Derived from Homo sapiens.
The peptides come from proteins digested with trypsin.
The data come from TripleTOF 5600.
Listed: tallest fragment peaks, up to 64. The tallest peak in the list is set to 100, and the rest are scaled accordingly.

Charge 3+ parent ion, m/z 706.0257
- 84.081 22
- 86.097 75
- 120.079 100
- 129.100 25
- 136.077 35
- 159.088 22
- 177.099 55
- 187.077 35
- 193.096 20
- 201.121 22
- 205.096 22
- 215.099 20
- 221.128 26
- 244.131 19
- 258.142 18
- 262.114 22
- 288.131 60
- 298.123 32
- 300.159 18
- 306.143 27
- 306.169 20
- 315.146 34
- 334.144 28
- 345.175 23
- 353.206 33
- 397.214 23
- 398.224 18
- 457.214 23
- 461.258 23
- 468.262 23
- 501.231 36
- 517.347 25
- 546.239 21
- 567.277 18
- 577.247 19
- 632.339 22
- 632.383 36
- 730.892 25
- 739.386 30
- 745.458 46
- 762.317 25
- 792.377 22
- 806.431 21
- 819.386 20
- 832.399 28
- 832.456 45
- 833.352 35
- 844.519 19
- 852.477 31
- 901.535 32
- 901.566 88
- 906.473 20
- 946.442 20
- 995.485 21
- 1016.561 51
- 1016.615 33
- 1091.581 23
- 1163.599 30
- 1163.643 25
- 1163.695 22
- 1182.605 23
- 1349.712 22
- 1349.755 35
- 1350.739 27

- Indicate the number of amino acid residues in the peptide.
  Residues: 17.

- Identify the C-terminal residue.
  Arginine, symbol R.

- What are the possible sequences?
  GFTFWQWFDGVLDLTKR
Probability correct: 0.99

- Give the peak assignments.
  K-NH3 immonium 84.081, L/I immonium 86.097, F immonium 120.079, W immonium 159.088, a2 177.099, b2 205.096, b3-H2O 288.131, b3 306.143, y4 517.347, y5 632.383, y12-NH3^2 730.892, y12^2 739.386, y6 745.458, y7 844.519, y8 901.535, y9 1016.561, y10 1163.643, y11 1349.712

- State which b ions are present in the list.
  b2 and b3.

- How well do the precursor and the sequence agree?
  Against the calculated m/z of 706.0265, the error is -1.2 ppm.

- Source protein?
  Signal transducer and activator of transcription 6 (STAT6, P42226), residues 511 to 527.

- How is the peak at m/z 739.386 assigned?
  m/z 739.386, ion y12^2, the last 12 residues (QWFDGVLDLTKR), charge 2+.